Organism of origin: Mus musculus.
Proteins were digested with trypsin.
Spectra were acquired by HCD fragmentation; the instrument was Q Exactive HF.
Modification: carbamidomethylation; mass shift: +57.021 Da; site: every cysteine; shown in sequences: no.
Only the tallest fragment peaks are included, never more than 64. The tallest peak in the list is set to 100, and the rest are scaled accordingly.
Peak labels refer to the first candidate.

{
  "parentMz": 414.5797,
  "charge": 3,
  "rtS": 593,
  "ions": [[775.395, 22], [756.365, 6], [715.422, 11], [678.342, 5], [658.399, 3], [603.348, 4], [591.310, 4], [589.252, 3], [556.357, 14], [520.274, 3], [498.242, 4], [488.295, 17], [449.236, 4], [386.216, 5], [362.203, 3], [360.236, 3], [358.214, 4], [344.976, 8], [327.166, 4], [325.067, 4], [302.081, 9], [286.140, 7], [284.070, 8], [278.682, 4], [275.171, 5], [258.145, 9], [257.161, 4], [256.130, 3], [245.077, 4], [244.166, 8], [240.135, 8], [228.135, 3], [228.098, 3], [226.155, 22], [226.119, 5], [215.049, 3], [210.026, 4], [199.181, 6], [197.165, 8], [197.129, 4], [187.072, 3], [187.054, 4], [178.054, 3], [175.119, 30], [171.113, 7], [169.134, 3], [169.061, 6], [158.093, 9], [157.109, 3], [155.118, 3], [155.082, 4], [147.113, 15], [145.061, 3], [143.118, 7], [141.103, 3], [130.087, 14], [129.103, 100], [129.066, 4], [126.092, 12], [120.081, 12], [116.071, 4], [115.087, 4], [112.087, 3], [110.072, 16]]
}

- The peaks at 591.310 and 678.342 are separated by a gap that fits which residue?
  For a gap of 87.032, the match is serine (S), with residue mass 87.032.

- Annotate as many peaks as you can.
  {"147.113": "y1 +K", "275.171": "y2 +Q", "362.203": "y3 +S", "449.236": "y4 +S", "520.274": "y5 +A", "591.310": "y6 +A", "678.342": "y7 +S", "775.395": "y8 +P", "129.103": "y1-H2O", "130.087": "y1-NH3", "257.161": "y2-H2O", "258.145": "y2-NH3"}

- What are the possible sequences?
  KLPKPSAASSQK 99%

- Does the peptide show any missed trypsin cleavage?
  The missed-cleavage count is 1, with no cut after K1.

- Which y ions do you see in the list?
  y1, y2, y3, y4, y5, y6, y7 and y8.

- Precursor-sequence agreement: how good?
  Theoretical m/z 414.5786; mass error +2.7 ppm.

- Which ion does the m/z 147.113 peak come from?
  The ion y1 gives the peak at m/z 147.113; it corresponds to the last residue (K), charge 1+.